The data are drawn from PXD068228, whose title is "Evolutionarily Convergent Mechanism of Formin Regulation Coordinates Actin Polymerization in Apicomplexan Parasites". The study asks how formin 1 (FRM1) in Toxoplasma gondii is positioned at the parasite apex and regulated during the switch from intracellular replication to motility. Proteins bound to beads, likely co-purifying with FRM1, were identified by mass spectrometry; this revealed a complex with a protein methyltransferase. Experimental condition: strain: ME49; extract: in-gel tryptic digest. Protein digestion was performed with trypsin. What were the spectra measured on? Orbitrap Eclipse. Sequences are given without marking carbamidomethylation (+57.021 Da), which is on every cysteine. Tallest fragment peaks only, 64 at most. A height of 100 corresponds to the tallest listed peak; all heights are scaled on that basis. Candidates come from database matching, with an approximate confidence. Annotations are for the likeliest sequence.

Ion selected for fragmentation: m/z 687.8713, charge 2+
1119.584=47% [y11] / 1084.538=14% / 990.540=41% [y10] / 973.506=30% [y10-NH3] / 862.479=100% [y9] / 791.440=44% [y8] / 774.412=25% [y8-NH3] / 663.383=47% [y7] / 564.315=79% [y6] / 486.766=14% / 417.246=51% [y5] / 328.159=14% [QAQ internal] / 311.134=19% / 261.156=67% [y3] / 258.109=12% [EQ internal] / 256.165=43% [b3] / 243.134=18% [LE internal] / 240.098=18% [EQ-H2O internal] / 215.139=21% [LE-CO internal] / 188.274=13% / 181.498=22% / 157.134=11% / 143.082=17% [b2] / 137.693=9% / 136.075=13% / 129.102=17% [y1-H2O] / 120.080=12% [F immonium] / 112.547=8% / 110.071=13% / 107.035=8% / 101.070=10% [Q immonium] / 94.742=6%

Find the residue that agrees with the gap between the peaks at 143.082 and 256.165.
A difference of 113.083 is observed; it matches leucine or isoleucine (L/I), residue mass 113.084.

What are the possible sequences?
AALEQAQVFGVGGK
Chance of being right: 99%

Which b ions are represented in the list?
b2 and b3.

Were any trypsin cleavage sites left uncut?
None.